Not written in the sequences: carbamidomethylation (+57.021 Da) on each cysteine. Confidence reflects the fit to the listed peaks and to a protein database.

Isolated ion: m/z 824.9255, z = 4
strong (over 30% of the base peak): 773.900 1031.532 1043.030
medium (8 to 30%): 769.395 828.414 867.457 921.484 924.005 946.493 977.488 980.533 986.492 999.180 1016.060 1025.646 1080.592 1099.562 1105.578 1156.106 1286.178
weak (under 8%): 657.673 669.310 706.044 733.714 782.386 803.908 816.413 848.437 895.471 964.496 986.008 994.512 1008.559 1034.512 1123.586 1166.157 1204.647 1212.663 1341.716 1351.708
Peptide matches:
1. GFPGTHEFLLLDEGKWQHVKETTEIAEGK: 90%
Modified residues: none
Elemental formula: C150H226N38O46
Theoretical neutral mass: 3295.6513 Da
Mass error: +6.5 ppm
Share of listed intensity explained: 60%
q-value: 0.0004
Observed mass: 3295.673 Da
Residues the ladder does not order: G1-F2, G4-T5, H6-E7, F8-L9, D12-K15, W16-Q17, T22-K29
Fragment assignments: 848.437 y8, 977.488 y9, 1105.578 y10, 1204.647 y11, 1341.716 y12, 828.414 y14²⁺, 1043.030 y18²⁺, 1156.106 y20²⁺, 1286.178 y22²⁺, 946.493 y24³⁺, 999.180 y26³⁺, 1031.532 y27³⁺, 773.900 y27⁴⁺, 986.492 b9, 1099.562 b10, 1212.663 b11, 1034.512 y18-NH3²⁺

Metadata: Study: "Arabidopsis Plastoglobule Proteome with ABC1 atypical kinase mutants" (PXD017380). Organism of origin: Arabidopsis thaliana. Sample conditions: strain: Col-0; time: 2.5 weeks growth; medium: soil, 16 hour photoperiod. Digest: trypsin. Mass spectrometer: Q Exactive.